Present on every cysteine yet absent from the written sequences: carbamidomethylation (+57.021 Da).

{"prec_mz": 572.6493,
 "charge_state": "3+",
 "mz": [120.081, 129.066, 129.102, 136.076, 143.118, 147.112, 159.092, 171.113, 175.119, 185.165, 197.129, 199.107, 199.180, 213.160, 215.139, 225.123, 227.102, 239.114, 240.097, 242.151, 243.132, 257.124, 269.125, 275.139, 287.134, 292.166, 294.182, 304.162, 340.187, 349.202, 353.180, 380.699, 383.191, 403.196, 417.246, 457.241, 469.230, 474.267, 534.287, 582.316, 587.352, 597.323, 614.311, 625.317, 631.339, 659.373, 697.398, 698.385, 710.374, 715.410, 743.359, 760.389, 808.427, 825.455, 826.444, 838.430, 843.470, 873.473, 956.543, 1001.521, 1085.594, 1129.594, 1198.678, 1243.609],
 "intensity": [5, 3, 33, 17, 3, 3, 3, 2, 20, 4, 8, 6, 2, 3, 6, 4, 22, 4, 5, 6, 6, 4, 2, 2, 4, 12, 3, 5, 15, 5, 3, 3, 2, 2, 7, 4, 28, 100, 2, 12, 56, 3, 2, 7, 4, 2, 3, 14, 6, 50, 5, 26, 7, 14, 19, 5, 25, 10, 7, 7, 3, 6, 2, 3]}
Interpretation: YKPEIEIQQIGLER 95%
PTMs: none; Calculated monoisotopic mass: 1714.9254 Da; Intensity explained: 83%; Backbone bonds with an ion: 11 of 13; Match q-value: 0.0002; Source protein: Transport protein USO1 (SMACR_09359, A0A8S8ZFR5); Protein positions: 656-669; Taxon: Sordaria macrospora; Residues the ladder does not order: Y1-K2, P3-E4
Annotated peaks:
136.08	immonium Y
143.12	internal-IG-CO
171.11	internal-IG
175.12	y1
199.11	internal-PE-CO
215.14	internal-EI-CO
225.12	internal-EI-H2O
227.10	internal-PE
242.15	internal-IQ
243.13	internal-EI
257.12	internal-QQ
275.14	b2-NH3
287.13	y2-NH3
292.17	b2
294.18	y5^2
304.16	y2
340.19	internal-PEI
349.20	y6-H2O^2
380.70	b6^2
417.25	y3
457.24	y4-NH3
469.23	internal-PEIE
474.27	y4
582.32	internal-PEIEI
587.35	y5
631.34	b5
697.40	y6-H2O
698.39	y6-NH3
710.37	internal-PEIEIQ
715.41	y6
743.36	b6-NH3
760.39	b6
825.46	y7-H2O
826.44	y7-NH3
843.47	y7
873.47	b7
956.54	y8
1001.52	b8
1085.59	y9
1129.59	b9
1198.68	y10

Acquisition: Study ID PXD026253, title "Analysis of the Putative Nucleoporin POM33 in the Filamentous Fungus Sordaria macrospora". In terms of species, the sample is from Sordaria macrospora. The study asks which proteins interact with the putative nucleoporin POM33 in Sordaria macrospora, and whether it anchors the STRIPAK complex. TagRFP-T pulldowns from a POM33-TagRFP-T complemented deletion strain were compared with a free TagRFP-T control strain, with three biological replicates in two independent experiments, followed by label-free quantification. Experimental condition: material: mycelium; medium: biomalt maize medium (BMM), liquid; time: 3 days growth; extract: anti-TagRFP-T pulldown, in-gel tryptic digest. Proteins were proteolysed with trypsin. Instrument for these spectra: Q Exactive HF. Charge deconvolution was applied to those fragments whose charge was readable.